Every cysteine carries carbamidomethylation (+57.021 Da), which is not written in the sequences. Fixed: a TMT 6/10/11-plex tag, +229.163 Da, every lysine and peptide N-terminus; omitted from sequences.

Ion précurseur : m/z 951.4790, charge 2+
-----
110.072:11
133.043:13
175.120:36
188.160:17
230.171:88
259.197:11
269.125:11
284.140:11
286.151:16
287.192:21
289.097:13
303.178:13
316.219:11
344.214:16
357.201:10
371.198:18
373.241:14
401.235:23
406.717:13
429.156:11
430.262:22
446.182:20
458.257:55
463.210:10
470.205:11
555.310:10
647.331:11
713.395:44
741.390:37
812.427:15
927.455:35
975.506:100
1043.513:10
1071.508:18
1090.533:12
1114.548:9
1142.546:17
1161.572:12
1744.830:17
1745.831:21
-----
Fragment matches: y(1)+ +R 175.120 | y(2)+ +Q 303.178 | y(3)+ +C 463.210 | y(5)+ +AL 647.331 | y(9)+ 975.506 | y(10)+ +N(deam) 1090.533 | y(11)+ +A 1161.572 | b(1)+ +G 287.192 | b(2)+ +G 344.214 | b(3)+ +G 401.235 | b(4)+ +G 458.257 | b(5)+ +P 555.310 | b(6)+ +W 741.390 | b(7)+ +A 812.427 | b(8)+ +N(deam) 927.455 | b(10)+ +GS 1071.508 | b(11)+ +A 1142.546 | y(2)-NH3+ 286.151 | y(3)-NH3+ 446.182 | a(1)+ 259.197 | a(2)+ 316.219 | a(3)+ 373.241 | a(4)+ 430.262 | a(6)+ 713.395 | a(10)+ 1043.513 | a(11)+ 1114.548 | GGGP internal 269.125 | PW internal 284.140 | CQ internal 289.097 | PWAN(deam) internal 470.205 | C(cam) immonium 133.043 | tag ion 230.171
Putative IDs:
1. GGGGPWAN(deam)GSALALCQR (almost certain)
Calculated monoisotopic mass: 1900.9417 Da
Mass error: +0.9 ppm
Explained intensity: 86%
Source protein: Mucolipin-1 (Mcoln1, Q99J21)
Protein positions: 152-168
Observed mass: 1900.943 Da
Stretches of unproven order: G9-S10, A13-L14

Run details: The sample was taken from Mus musculus. The sample: strain: C57BL/6J; material: pancreatic islets.